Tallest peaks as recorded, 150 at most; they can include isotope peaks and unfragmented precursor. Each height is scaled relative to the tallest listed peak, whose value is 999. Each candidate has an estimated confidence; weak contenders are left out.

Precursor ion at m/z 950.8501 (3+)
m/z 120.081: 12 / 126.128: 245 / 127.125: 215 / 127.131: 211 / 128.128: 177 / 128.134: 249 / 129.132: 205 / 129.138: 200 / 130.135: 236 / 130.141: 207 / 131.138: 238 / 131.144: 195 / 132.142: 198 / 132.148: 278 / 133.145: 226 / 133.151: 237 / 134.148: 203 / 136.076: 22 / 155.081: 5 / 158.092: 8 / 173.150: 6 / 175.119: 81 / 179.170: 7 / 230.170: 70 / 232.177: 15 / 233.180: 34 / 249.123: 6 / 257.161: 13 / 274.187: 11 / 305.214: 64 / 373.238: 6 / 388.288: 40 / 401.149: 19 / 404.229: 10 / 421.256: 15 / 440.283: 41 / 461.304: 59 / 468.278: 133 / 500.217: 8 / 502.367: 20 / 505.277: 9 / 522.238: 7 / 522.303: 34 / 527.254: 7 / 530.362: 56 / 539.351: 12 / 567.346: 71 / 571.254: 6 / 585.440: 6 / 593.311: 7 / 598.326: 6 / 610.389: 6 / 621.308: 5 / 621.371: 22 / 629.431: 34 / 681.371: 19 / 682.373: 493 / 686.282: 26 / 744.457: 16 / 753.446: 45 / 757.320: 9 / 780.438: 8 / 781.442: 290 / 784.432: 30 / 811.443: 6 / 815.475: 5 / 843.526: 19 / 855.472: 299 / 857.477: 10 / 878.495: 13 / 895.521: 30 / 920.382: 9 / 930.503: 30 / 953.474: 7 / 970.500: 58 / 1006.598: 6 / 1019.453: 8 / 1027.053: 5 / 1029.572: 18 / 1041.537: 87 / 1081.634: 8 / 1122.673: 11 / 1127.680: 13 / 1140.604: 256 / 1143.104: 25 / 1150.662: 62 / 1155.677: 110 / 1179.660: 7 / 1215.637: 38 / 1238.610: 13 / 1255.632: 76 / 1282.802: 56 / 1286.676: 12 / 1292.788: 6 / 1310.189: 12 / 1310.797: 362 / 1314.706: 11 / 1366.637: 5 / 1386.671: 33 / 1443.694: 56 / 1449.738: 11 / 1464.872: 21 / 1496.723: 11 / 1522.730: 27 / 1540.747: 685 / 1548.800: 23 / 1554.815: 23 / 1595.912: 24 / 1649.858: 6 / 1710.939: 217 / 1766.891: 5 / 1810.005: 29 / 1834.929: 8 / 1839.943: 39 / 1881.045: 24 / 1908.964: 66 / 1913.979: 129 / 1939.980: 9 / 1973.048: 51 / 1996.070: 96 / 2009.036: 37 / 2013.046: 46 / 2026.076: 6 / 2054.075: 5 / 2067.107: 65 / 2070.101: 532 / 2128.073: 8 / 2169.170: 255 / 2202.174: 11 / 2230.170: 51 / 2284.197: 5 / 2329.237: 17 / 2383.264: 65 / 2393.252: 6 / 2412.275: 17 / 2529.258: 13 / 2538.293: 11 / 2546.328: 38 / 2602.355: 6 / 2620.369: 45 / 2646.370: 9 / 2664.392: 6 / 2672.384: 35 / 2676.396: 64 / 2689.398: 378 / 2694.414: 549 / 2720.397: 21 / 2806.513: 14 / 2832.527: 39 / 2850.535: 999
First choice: (tmtpro)-YVDVPK(tmtpro)PGMDVADAYVTFVR
Estimated probability: 0.99
Modified residues: a TMTpro tag on the N-terminus and a TMTpro tag on K6 | Precursor mass error: +0.1 ppm | From protein: Calcium-dependent secretion activator 1 (Cadps, Q62717) | Location: 1155-1174 | Observed mass: 2849.528 Da
Assignments: 2850.535: precursor; 1540.747: y14; 2070.101: y16; 682.373: b3; 1310.797: b6; 855.472: y7; 781.442: b4; 132.148: reporter ion; 1140.604: y10; 2169.170: y17; 128.134: reporter ion; 126.128: reporter ion; 131.138: reporter ion; 133.151: reporter ion; 130.135: reporter ion; 133.145: reporter ion; 1710.939: b10; 127.125: reporter ion; 127.131: reporter ion; 130.141: reporter ion; 129.132: reporter ion; 134.148: reporter ion; 129.138: reporter ion; 132.142: reporter ion; 131.144: reporter ion; 128.128: reporter ion; 468.278: b1; 1996.070: b13; 1041.537: y9; 175.119: y1; 1255.632: y11; 567.346: b2; 2383.264: y19; 2067.107: b14; 305.214: cleaved tag; 970.500: y8; 1282.802: a6; 1443.694: y13; 530.362: PK(tmtpro) internal; 1973.048: y15; 2230.170: b15; 753.446: a4; 440.283: a1; 1215.637: b17²⁺; 522.303: y4; 629.431: VPK(tmtpro) internal; 1386.671: y12; 784.432: y6; 930.503: PK(tmtpro)PGMD internal; 1810.005: b11; 1522.730: y14-H2O; 1881.045: b12; 1595.912: b9; 621.371: y5; 136.076: immonium Y; 1464.872: b8; 502.367: PK(tmtpro)-CO internal; 401.149: PGMD internal; 2329.237: b16; 2412.275: b17-H2O; 744.457: DVPK(tmtpro) internal; 421.256: y3; 878.495: b5; 1238.610: y11-NH3; 257.161: y2-NH3; 120.081: immonium F; 539.351: a2; 274.187: y2; 2202.174: a15; 404.229: y3-NH3; 505.277: y4-NH3; 500.217: PGMDV internal; 158.092: y1-NH3; 953.474: y8-NH3; 1292.788: b6-H2O; 571.254: PGMDVA internal; 249.123: TF internal; 815.475: PK(tmtpro)PGM internal; 155.081: PG internal; 2284.197: y18

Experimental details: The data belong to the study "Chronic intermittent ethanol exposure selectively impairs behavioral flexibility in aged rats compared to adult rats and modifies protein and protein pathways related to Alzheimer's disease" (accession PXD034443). Sample origin: Rattus norvegicus. Protease: trypsin. The data come from Q Exactive HF.